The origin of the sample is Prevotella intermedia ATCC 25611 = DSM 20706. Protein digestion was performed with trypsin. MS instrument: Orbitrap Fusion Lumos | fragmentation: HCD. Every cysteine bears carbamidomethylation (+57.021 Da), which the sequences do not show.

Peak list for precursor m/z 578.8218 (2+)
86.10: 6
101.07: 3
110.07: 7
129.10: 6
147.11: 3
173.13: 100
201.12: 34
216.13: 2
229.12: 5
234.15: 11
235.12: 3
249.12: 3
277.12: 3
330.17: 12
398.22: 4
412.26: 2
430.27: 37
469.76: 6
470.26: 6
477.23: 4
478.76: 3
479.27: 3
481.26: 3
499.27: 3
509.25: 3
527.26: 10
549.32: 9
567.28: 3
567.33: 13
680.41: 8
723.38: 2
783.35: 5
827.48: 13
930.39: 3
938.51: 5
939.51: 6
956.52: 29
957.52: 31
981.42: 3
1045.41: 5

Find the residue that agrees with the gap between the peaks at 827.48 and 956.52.
The residue matching the gap of 129.04 is glutamate (E), residue mass 129.04.

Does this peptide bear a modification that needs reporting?
No, there is none to report.

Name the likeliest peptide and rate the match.
TVEFIHPVSK (confident)

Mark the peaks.
147.11 y1
234.15 y2
430.27 y4
567.33 y5
680.41 y6
827.48 y7
956.52 y8
478.76 y8++
201.12 b2
330.17 b3
477.23 b4
129.10 y1-H2O
216.13 y2-H2O
412.26 y4-H2O
549.32 y5-H2O
938.51 y8-H2O
469.76 y8-H2O++
173.13 a2
229.12 int(VE)
235.12 int(HP)
249.12 int(EF-CO)
277.12 int(EF)
398.22 int(FIH)
527.26 int(EFIH)
86.10 Imm-L/I
110.07 Imm-H
470.26 y8-H2O++ 13C
479.27 y8++ 13C
939.51 y8-H2O 13C
957.52 y8 13C

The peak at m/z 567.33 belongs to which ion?
What appears at m/z 567.33 is y5, namely the last 5 residues (HPVSK), charge 1+.

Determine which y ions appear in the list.
y1, y2, y4, y5, y6, y7 and y8.

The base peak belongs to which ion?
The ion observed at m/z 173.13 is a2. It represents the first 2 residues (TV), charge 1+, minus CO.

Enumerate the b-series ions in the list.
b2, b3 and b4.